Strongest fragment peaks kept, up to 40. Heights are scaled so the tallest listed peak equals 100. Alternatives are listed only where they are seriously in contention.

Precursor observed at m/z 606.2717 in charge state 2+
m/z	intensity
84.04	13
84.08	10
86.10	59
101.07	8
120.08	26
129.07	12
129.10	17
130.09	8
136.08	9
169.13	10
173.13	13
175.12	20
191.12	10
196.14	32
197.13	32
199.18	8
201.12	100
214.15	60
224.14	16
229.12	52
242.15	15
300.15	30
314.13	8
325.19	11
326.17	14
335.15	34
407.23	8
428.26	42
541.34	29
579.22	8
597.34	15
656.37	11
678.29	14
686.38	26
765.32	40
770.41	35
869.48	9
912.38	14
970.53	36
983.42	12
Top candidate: DIAFSVEDC[+57.0215]R
Estimated probability: 0.99
Precursor mass error: +0.0 ppm
Cleavages seen: 7 of 9
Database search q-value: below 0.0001
From protein: 4-hydroxyphenylpyruvate dioxygenase (TRIADDRAFT_64341, B3SAN2)
Residues: 116-125
Order not fixed by the main ion series: D1-I2, E7-D8
Ion assignments: imm(E-H2O) 84.04 | imm(L/I) 86.10 | imm(F) 120.08 | y1+ 175.12 | a2+ 201.12 | b2+ 229.12 | b3+ 300.15 | y2+ 335.15 | y4+ 579.22 | y5+ 678.29 | y6+ 765.32 | y7+ 912.38 | y8+ 983.42

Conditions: This one is from Trichoplax sp. H2. Digestion enzyme: trypsin. Fragmentation by HCD; spectra measured on Q Exactive.